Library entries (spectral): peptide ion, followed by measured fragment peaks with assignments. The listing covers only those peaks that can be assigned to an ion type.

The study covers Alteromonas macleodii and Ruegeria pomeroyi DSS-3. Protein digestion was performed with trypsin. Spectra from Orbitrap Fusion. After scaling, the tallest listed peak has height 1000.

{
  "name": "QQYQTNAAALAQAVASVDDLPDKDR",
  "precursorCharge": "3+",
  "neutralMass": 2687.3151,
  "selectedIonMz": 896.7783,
  "moz": [175.1187, 185.1282, 200.1027, 239.1138, 240.0973, 256.1650, 257.1242, 271.1400, 290.1454, 292.1289, 313.1846, 327.2015, 328.1623, 384.2261, 403.1605, 418.2405, 420.1876, 531.2225, 536.7656, 580.2806, 615.7981, 630.3195, 743.4042, 816.3608, 817.3488, 858.4308, 887.4024, 891.1088, 892.4620, 927.9824, 958.4370, 973.4514, 976.4457, 1071.0432, 1072.5265, 1142.5574, 1159.5570, 1216.6121, 1230.5959, 1329.6652, 1400.7040, 1511.7463, 1528.7635, 1599.7899, 1712.8810],
  "rel": [318, 104, 236, 215, 445, 92, 365, 168, 96, 355, 111, 89, 92, 91, 270, 475, 219, 96, 182, 96, 101, 577, 752, 102, 227, 325, 125, 138, 135, 108, 347, 398, 136, 132, 446, 145, 701, 96, 1000, 519, 408, 145, 218, 282, 108],
  "ann": ["y1", "internal-AL", "internal-AQ", "b2-H2O", "b2-NH3", "internal-AAL", "b2", "internal-AQA", "y2", "internal-QY", "internal-LAQ", "internal-AAAL", "internal-NAAA", "internal-ALAQ", "b3-NH3", "y3", "b3", "b4-NH3", "y9^2", "y10^2", "y11^2", "y5", "y6", "b7-H2O", "b7-NH3", "y7", "b8-H2O", "p-NH3^3", "y17^2", "y18^2", "b9-H2O", "y8", "b9", "y21^2", "y9", "b11-H2O", "y10", "y23^2", "y11", "y12", "y13", "b15-H2O", "y14", "y15", "y16"]
}
Estimated confidence: 99%

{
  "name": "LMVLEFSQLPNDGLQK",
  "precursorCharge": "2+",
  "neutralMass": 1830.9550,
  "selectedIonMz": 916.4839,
  "moz": [183.1490, 185.1649, 211.1440, 212.1029, 213.1598, 215.1387, 216.0976, 217.1367, 231.1154, 243.1337, 245.1316, 257.1599, 258.1446, 275.1713, 277.1180, 327.1292, 342.2017, 344.2000, 363.1641, 384.1511, 390.2019, 445.2787, 457.2821, 473.2444, 497.2364, 560.3057, 586.3271, 625.2917, 674.3460, 753.3881, 754.3780, 771.3990, 884.4842, 995.5245, 1012.5324, 1099.5793, 1228.6212, 1229.6091, 1246.6471, 1357.6891, 1358.6539, 1375.6884, 1488.7520, 1587.8434],
  "rel": [50, 96, 40, 44, 115, 36, 47, 291, 44, 136, 651, 35, 78, 59, 33, 71, 85, 379, 35, 38, 67, 261, 39, 73, 82, 74, 35, 81, 50, 66, 105, 1000, 236, 92, 43, 239, 37, 38, 238, 49, 32, 151, 74, 41],
  "ann": ["internal-LP-CO", "internal-VL-CO", "internal-LP", "internal-PN", "internal-VL", "internal-LE-CO", "internal-SQ", "a2", "internal-MV", "internal-LE", "b2", "y2-H2O", "y2-NH3", "y2", "internal-EF", "internal-PND", "internal-VLE", "b3", "internal-FSQ", "internal-PNDG", "internal-LEF", "y4", "b4", "internal-MVLE", "internal-PNDGL", "y5", "b5", "internal-PNDGLQ", "y6", "y7-H2O", "y7-NH3", "y7", "y8", "y9-NH3", "y9", "y10", "y11-H2O", "y11-NH3", "y11", "y12-H2O", "y12-NH3", "y12", "y13", "y14"]
}
Estimated confidence: 99%

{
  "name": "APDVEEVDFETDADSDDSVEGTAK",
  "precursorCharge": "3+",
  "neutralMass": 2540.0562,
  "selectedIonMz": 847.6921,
  "moz": [159.0757, 169.0969, 187.0710, 201.1223, 203.0670, 213.0864, 218.1488, 277.1180, 312.1538, 376.2178, 505.2605, 512.2294, 641.2704, 674.3399, 691.3608, 740.3478, 806.3810, 855.3753, 921.4187, 1008.4490, 1123.4709, 1194.5122],
  "rel": [194, 238, 316, 190, 192, 790, 453, 216, 358, 1000, 951, 292, 798, 426, 474, 359, 462, 456, 322, 838, 832, 338],
  "ann": ["internal-GT", "b2", "internal-DA", "y2-NH3", "internal-DS", "internal-PD", "y2", "internal-FE", "internal-PDV", "y4", "y5", "b5", "b6", "y7-NH3", "y7", "b7", "y8", "b8", "y9", "y10", "y11", "y12"]
}
Estimated confidence: 99%

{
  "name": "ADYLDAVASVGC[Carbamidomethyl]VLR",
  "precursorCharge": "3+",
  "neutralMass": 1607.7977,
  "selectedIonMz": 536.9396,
  "moz": [158.0919, 159.0765, 159.1126, 175.1187, 187.0710, 187.1076, 201.1229, 218.0598, 229.1179, 249.1588, 251.1018, 271.1764, 277.1547, 279.0981, 286.1384, 288.2019, 300.1547, 317.1269, 350.1347, 387.2702, 392.1812, 430.2137, 463.2172, 547.3017, 578.2440, 604.3232, 649.2820, 703.3928, 748.3495, 790.4236, 843.4472, 861.4586, 1146.5891],
  "rel": [63, 169, 149, 330, 171, 49, 54, 88, 62, 74, 49, 75, 59, 38, 73, 121, 75, 71, 137, 118, 167, 20, 65, 182, 58, 1000, 163, 221, 68, 365, 56, 285, 26],
  "ann": ["y1-NH3", "a2", "internal-SV-CO", "y1", "b2", "internal-SV", "internal-LD-CO", "internal-GC[Carbamidomethyl]", "internal-LD", "internal-YL-CO", "internal-DY-CO", "y2-NH3", "internal-YL", "internal-DY", "internal-DAV", "y2", "internal-LDA", "internal-VGC[Carbamidomethyl]", "b3", "y3", "internal-DYL", "internal-GC[Carbamidomethyl]VL", "b4", "y4", "b5", "y5", "b6", "y6", "b7", "y7", "y8-H2O", "y8", "y11"]
}
Estimated confidence: 99%